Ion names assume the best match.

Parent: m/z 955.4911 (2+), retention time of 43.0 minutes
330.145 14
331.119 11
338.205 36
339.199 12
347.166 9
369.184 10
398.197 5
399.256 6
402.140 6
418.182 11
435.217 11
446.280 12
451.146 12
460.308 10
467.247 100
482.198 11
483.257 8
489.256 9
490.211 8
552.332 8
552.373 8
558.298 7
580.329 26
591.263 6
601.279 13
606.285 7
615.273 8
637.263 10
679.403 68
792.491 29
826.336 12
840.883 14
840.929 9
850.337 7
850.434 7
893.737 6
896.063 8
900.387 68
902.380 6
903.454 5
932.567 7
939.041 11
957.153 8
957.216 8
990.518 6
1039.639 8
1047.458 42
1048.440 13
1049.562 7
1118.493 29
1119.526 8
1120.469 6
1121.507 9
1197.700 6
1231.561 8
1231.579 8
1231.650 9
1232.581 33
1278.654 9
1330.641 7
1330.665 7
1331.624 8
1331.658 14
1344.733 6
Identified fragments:
435.217,y4
900.387,y8
1047.458,y9
1118.493,y10
1231.579,y11
1330.641,y12
338.205,b3
467.247,b4
580.329,b5
679.403,b6
792.491,b7
1344.733,b12
826.336,y7-NH3
Best match: (-17.03)-QILEIVLAFGNYMNSSK
Confidence: 99%
Mods: cyclisation to pyroglutamate on the N-terminus | Elemental formula: C87H136N20O26S | Precursor error: +1.1 ppm | Intensity explained: 49% | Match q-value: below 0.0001 | From protein: Formin-like protein 1 (Fmnl1, Q9JL26) | Protein positions: 831-847 | Organism: Mus musculus | Residues the ladder does not order: Q1-L3, G10-Y12, N14-K17

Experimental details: Sample: Mus musculus. Sample conditions: material: spleen macrophages; health: beta-thalassemia; genotype: Hbbth3/+ (heterozygous beta1/beta2 globin deletion). The proteins underwent trypsin digestion. The instrument used was timsTOF Pro 2.